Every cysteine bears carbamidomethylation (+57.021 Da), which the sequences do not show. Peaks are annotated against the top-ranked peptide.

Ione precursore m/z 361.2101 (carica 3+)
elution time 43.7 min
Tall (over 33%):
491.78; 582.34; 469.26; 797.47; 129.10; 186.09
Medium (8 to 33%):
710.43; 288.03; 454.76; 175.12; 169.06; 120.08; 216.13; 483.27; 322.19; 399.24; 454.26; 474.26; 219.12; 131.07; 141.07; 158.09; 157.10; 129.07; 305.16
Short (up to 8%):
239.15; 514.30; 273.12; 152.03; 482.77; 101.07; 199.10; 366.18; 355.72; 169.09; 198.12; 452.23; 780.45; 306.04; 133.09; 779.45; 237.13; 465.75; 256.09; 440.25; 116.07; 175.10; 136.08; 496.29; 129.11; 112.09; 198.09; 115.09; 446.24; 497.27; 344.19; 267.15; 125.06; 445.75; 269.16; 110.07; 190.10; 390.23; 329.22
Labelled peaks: 175.12 [y1 +R], 322.19 [y2 +F], 469.26 [y3 +F], 582.34 [y4 +I], 710.43 [y5 +K], 355.72 [y5^2+], 797.47 [y6 +S], 399.24 [y6^2+], 491.78 [y8^2+ +GQ], 157.10 [b2 +VG], 158.09 [y1-NH3], 305.16 [y2-NH3], 452.23 [y3-NH3], 779.45 [y6-H2O], 390.23 [y6-H2O^2+], 482.77 [y8-H2O^2+], 483.27 [y8-NH3^2+], 267.15 [b3-H2O], 129.10 [a2], 186.09 [internal-GQ], 198.12 [internal-SK-H2O], 216.13 [internal-SK], 273.12 [internal-GQS], 329.22 [internal-SKI], 101.07 [imm Q], 112.09 [imm R-NH3], 120.08 [imm F], 129.11 [imm R]
Proposed sequence: VGQSKIFFR
Reliability: 99%
Not ruled out: n/a
Error: +0.4 ppm
Bonds covered: 8 of 8
From protein: Myosin-14 (MYH14, Q7Z406)
Protein positions: 780-788
Species: Homo sapiens
Stretches of unproven order: none

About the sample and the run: Organism(s): Homo sapiens. Conditions of this sample: strain: HCC1143; material: cells; extract: HLA class I bound peptides (immunoprecipitation); method: Q Exactive. The method of fragmentation was HCD.